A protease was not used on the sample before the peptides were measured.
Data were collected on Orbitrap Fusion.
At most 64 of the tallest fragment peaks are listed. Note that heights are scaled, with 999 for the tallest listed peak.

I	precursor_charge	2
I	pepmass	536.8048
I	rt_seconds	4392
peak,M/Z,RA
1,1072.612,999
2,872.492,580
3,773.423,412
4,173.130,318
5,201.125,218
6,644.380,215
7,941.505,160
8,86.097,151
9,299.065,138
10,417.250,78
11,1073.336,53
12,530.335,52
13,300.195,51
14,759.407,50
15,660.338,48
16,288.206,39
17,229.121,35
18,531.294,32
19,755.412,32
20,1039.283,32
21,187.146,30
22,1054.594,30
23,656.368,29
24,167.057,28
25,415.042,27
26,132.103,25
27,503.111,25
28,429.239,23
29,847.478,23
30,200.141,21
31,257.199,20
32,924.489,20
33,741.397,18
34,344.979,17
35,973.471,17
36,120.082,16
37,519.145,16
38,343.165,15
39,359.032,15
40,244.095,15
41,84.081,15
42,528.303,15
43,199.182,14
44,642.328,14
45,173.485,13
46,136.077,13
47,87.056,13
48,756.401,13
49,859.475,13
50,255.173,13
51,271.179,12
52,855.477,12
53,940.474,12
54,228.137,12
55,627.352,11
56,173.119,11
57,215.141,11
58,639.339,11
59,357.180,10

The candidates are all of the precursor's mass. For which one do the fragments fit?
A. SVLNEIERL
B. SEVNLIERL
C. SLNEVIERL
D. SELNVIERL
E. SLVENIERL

Answer E: SLVENIERL.

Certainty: 0.99
Peak labels: 1072.612 precursor, 872.492 y(7), 773.423 y(6), 173.130 a(2), 201.125 b(2), 644.380 y(5), 86.097 L/I immonium, 417.250 y(3), 530.335 y(4), 300.195 b(3), 288.206 y(2), 229.121 internal-VE, 755.412 y(6)-H2O, 656.368 b(6), 132.103 y(1), 429.239 b(4), 200.141 internal-NI-CO, 924.489 b(8)-NH3, 343.165 internal-VEN, 244.095 internal-EN, 87.056 N immonium, 756.401 y(6)-NH3, 271.179 y(2)-NH3, 228.137 internal-NI, 627.352 y(5)-NH3, 639.339 b(6)-NH3, 357.180 internal-ENI